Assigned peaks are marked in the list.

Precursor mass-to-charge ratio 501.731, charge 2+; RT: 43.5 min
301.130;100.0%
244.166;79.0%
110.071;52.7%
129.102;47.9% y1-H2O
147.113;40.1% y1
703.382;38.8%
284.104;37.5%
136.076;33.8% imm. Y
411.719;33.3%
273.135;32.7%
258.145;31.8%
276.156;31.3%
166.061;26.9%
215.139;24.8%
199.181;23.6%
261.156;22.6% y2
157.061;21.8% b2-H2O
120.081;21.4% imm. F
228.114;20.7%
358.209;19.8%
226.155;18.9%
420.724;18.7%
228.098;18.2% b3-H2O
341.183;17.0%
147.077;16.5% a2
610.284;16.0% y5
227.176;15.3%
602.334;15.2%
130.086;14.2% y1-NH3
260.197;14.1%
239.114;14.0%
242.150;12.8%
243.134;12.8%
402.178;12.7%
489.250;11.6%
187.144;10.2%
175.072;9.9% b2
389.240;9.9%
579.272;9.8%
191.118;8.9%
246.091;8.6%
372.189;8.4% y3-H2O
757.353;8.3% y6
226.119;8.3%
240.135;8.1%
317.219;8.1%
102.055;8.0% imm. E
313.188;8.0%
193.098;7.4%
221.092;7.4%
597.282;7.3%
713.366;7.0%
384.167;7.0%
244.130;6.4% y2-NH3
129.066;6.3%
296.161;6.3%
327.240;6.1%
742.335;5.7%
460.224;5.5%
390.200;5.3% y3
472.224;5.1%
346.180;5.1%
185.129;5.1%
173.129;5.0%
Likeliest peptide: SSAFGYENK (confidence 99%)
Modifications: none
Calculated monoisotopic mass: 1001.4454 Da
Bond coverage: 6 of 8
From protein: Hep/Hag repeat protein (HMPREF0397_0351, D5RAW6)
Order not shown by the fragments: G5-Y6

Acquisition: The sample analysed here came from Fusobacterium nucleatum subsp. nucleatum ATCC 23726. Sample conditions: strain: ATCC 23726; material: cells; genome: NZ_CP028109.1. The peptides come from proteins digested with trypsin. For these measurements the instrument was Orbitrap Fusion and fragmentation was done by HCD.